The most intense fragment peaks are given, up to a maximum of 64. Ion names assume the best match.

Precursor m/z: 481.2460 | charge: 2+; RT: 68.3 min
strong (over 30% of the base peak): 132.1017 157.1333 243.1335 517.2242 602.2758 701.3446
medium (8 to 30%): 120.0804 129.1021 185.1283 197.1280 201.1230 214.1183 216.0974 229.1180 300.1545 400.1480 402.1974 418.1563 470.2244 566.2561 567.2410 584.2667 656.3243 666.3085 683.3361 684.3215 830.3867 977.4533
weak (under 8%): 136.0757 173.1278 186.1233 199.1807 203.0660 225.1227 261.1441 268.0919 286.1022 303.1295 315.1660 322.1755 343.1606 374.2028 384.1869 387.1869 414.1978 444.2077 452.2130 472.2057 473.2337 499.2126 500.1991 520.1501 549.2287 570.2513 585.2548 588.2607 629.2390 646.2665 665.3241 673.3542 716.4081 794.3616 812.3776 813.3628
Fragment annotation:
- y(1)+, 132.1017
- a(2)+, 157.1333
- b(2)+, 185.1283
- internal NV-CO, 186.1233
- internal LD-CO, 201.1230
- internal DS, 203.0660
- internal NV, 214.1183
- internal TN, 216.0974
- internal LD, 229.1180
- y(2)-H2O+, 243.1335
- y(2)+, 261.1441
- b(3)+, 300.1545
- internal STN, 303.1295
- internal TNV, 315.1660
- internal NVE, 343.1606
- b(4)+, 387.1869
- internal STNV, 402.1974
- internal DSTN, 418.1563
- internal TNVE, 444.2077
- b(5)-H2O+, 470.2244
- b(6)-H2O+, 584.2667
- b(6)-NH3+, 585.2548
- b(6)+, 602.2758
- a(7)+, 673.3542
- b(7)-H2O+, 683.3361
- b(7)-NH3+, 684.3215
- b(7)+, 701.3446
- b(8)-H2O+, 812.3776
- b(8)-NH3+, 813.3628
- b(8)+, 830.3867
Peptide: ALDSTNVEL
Match confidence: very high, 99%
Chemical formula: C40H68N10O17 | Error: +1.1 ppm | Bonds covered: 6 of 8 | Source protein: Ras-related protein Rab-25 (RAB25, P57735) | Observed mass: 960.477 Da | Order not fixed by the main ion series: A1-L2, T5-N6

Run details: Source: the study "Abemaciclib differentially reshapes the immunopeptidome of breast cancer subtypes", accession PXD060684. Sample origin: Homo sapiens. The sample: strain: CAMA-1; material: cell line; health: breast adenocarcinoma (HR+); treatment: abemaciclib. Protease treatment was omitted before the peptides were measured. MS instrument: LTQ FT.